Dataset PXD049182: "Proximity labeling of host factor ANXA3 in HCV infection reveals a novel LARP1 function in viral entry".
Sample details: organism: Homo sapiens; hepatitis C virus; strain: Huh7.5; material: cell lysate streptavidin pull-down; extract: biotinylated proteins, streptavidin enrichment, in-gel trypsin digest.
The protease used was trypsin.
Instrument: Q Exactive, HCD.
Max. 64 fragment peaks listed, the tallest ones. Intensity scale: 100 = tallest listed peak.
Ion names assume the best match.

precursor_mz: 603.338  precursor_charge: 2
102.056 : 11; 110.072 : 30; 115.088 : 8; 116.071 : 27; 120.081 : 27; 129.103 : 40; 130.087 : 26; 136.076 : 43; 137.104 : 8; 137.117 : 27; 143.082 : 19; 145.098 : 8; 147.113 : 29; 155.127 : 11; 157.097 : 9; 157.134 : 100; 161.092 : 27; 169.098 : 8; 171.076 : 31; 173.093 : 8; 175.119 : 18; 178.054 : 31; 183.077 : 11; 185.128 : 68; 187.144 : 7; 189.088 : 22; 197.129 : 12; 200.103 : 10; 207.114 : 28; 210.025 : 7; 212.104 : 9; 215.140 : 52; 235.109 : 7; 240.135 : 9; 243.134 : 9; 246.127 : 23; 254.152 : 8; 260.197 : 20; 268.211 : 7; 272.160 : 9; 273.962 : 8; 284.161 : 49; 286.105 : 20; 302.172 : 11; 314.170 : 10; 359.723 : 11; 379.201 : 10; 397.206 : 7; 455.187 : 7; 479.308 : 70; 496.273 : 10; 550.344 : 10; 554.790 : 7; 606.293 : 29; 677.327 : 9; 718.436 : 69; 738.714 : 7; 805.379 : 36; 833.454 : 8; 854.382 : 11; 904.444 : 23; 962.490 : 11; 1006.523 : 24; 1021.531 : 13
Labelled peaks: a2 157.134, y4 479.308, y7 718.436, b2 185.128, int LST-H2O 284.161, y1-H2O 137.117, y10 1021.531, y1 155.127, int LST 302.172, y7++ 359.723, y5 550.344, int PAA 240.135, b3 272.160, y8 833.454, b3-H2O 254.152, y2 268.211
Peptide: ALSTDPAAPNLK(+8)
Chance of being right: 99%
Modified residues: a heavy SILAC label on K12
Formula: C46[13C]6H88N12[15N]2O18
Calculated monoisotopic mass: 1204.6543 Da
Share of listed intensity explained: 36%
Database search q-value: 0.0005
Source protein: Talin-1 (TLN1, Q9Y490)
Position in protein: 1321-1332
Measured neutral mass: 1204.661 Da
Order taken from the database: A1-L2, P6-A7, P9-N10